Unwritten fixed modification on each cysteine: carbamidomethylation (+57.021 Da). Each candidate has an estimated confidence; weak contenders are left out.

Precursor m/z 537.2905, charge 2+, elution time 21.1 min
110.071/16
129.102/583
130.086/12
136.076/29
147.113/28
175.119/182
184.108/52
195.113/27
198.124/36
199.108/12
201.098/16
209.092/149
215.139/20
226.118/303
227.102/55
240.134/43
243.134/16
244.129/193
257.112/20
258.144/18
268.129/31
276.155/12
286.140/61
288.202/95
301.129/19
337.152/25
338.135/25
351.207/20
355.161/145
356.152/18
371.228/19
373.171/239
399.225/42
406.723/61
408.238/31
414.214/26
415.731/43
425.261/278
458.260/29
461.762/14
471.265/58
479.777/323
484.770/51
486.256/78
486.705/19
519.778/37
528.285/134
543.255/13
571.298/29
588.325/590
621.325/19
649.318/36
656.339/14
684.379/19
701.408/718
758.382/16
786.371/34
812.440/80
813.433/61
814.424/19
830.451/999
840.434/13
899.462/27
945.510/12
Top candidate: DKELYHLR
Certainty: near certain
Other candidates: none in contention
Mods: none
Monoisotopic mass: 1072.5665 Da
Precursor error: -0.1 ppm
Share of listed intensity explained: 78%
Bonds covered: 7 of 7
Neutral mass: 1072.566 Da
Stretches of unproven order: none
Peak labels: y1 175.12; y2 288.20; y3 425.26; y4 588.33; y5 701.41; y5++ 351.21; y6 830.45; y6++ 415.73; y7++ 479.78; b2 244.13; b3 373.17; b4 486.26; b5 649.32; b6 786.37; b7 899.46; y3-NH3 408.24; y4-NH3 571.30; y5-NH3 684.38; y6-H2O 812.44; y6-H2O++ 406.72; y7-NH3++ 471.27; b2-H2O 226.12; b2-NH3 227.10; b3-H2O 355.16; a4 458.26; a5 621.33; a6 758.38; prec-H2O++ 528.29; internal EL-CO 215.14; internal KE-H2O 240.13; internal EL 243.13; internal KE 258.14; internal YH 301.13; internal KEL 371.23; internal LYH 414.21; internal ELYH 543.26; imm H 110.07; imm Y 136.08

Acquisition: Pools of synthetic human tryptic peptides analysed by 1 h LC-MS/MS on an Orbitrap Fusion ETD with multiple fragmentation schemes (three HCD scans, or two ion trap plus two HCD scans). The sample: run type: standard. Fragmentation type: HCD. Sample: chemically synthesised peptides.